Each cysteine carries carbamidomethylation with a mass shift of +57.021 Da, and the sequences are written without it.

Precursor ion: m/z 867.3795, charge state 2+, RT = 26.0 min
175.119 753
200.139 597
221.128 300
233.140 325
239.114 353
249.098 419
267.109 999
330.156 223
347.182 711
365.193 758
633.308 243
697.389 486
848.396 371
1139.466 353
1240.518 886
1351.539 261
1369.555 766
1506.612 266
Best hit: NIHETCMSQTGWNR
Probability: 0.99
Close rivals: n/a
Bond coverage: 7 of 13 | Protein's organism: Equus caballus | Order not fixed by the main ion series: N1-I2, C6-M7, S8-Q9, T10-N13
Labelled peaks:
- y1, 175.119
- y5, 633.308
- y7, 848.396
- y9, 1139.466
- y10, 1240.518
- y11, 1369.555
- y12, 1506.612
- b3, 365.193
- y11-H2O, 1351.539
- b3-H2O, 347.182
- a2, 200.139
- internal HE-CO, 239.114
- internal HE-H2O, 249.098
- internal HE, 267.109

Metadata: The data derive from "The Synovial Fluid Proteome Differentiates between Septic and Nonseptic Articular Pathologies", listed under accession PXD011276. Material from Equus caballus was analysed. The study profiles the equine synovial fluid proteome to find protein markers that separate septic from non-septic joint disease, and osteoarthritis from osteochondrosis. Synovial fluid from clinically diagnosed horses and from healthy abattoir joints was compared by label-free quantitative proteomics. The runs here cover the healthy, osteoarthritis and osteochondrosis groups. Sample details: material: synovial fluid; health: healthy; collection: post mortem, abattoir; extract: ProteoMiner low-abundance protein enrichment, on-bead tryptic digest. Proteins were proteolysed with trypsin. MS used: Q Exactive.